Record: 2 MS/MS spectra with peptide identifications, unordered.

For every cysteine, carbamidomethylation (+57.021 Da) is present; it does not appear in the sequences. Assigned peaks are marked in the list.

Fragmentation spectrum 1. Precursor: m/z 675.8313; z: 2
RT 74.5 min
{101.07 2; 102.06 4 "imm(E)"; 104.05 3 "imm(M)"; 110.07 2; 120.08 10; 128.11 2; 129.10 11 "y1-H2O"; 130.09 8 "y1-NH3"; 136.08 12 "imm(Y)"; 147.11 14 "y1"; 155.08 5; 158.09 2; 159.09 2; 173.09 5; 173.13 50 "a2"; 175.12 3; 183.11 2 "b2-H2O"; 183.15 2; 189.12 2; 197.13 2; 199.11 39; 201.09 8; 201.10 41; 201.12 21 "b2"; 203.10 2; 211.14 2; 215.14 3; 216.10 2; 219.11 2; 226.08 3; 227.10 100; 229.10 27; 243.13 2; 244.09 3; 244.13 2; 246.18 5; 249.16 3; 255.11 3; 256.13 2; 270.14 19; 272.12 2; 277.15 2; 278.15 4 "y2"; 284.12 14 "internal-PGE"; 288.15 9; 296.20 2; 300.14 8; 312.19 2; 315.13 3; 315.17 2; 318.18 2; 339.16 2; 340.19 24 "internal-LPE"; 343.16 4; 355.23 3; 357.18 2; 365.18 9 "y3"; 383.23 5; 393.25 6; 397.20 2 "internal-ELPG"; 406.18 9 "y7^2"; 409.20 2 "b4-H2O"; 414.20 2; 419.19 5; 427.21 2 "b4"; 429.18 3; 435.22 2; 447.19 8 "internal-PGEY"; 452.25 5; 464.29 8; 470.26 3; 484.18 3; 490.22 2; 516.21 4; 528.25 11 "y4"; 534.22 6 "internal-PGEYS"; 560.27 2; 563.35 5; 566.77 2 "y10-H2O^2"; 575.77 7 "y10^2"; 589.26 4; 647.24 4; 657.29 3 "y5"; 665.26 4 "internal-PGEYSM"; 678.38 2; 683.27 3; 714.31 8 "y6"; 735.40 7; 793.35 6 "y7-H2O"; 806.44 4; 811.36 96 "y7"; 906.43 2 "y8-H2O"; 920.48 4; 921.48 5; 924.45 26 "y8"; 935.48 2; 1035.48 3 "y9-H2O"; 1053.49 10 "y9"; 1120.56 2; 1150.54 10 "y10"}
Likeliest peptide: SLPELPGEYSMK (0.99)
Mods: none; Error: -4.2 ppm; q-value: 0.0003

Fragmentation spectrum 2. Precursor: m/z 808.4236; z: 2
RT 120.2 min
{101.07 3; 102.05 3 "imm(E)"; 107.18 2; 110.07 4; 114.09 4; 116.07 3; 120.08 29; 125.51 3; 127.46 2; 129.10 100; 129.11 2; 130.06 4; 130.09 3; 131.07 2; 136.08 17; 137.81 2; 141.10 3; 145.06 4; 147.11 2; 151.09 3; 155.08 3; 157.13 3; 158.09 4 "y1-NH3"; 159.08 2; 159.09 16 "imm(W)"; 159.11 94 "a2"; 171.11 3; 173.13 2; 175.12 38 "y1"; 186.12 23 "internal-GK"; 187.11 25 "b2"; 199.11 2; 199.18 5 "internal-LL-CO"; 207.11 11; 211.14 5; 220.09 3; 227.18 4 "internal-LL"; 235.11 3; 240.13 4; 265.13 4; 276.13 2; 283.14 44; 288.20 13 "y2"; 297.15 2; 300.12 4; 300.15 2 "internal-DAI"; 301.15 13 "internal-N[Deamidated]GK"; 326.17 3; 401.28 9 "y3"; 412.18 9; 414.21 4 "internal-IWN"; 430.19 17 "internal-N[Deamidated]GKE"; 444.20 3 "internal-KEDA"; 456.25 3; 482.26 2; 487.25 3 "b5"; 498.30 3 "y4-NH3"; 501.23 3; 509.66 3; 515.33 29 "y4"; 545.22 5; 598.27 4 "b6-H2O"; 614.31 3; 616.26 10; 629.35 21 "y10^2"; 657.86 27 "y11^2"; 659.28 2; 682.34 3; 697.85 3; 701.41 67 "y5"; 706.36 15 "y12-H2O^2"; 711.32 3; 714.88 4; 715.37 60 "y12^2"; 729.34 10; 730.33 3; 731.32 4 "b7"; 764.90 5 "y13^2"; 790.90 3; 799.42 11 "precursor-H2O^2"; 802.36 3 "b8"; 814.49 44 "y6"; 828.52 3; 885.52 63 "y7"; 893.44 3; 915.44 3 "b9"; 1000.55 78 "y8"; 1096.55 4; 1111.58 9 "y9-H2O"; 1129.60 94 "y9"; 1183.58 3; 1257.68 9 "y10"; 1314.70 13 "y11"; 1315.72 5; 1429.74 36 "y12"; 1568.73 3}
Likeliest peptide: SVN[Deamidated]GKEDAIWNLLR (0.99)
Mods: deamidation on N3; Error: -2.4 ppm; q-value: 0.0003

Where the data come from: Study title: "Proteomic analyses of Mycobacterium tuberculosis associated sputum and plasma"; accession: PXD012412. Species listed for the study: Mycobacterium tuberculosis and Homo sapiens. Conditions of this sample: extract: FASP tryptic digest. Digestion protease: trypsin. Spectra were acquired by HCD fragmentation; the instrument was Q Exactive.